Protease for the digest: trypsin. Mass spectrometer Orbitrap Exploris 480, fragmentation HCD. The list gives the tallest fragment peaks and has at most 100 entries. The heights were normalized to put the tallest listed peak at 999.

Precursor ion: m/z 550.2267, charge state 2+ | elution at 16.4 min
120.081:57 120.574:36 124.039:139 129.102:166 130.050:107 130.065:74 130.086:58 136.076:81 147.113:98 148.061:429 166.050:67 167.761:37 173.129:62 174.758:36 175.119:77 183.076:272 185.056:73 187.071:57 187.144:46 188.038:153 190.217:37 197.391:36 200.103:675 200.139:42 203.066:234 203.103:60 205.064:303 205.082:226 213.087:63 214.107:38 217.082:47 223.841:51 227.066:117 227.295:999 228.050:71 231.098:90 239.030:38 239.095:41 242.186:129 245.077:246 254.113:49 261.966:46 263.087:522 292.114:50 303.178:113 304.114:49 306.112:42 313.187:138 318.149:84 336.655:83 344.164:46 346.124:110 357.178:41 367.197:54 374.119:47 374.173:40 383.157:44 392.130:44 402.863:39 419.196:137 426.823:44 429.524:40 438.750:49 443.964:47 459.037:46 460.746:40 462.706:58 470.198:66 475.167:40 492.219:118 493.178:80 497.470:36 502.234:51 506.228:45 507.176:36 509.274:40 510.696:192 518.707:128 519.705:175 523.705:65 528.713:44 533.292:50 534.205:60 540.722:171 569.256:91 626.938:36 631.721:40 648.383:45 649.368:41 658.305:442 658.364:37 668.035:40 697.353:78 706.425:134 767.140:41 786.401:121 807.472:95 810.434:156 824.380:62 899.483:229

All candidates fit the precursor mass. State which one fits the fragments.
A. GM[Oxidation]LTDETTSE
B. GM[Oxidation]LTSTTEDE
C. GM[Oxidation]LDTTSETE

B; GM[Oxidation]LTSTTEDE. b and y ions matched in the spectrum: 4 for A, 8 for B and 3 for C.

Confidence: 0.99
Assigned peaks: 130.05 y1-18; 148.06 y1; 205.06 b2; 245.08 y2-18; 263.09 y2; 318.15 b3; 374.12 y3-18; 392.13 y3; 419.20 b4; 475.17 y4-18; 493.18 y4; 506.23 b5
Another precursor seems to contribute: AQLKPPATSDA, charge 2, m/z 549.79; its peaks: 200.10 b2; 205.08 y2; 292.11 y3; 313.19 b3; 658.31 y7; 706.43 b7; 786.40 y8; 807.47 b8; 899.48 y9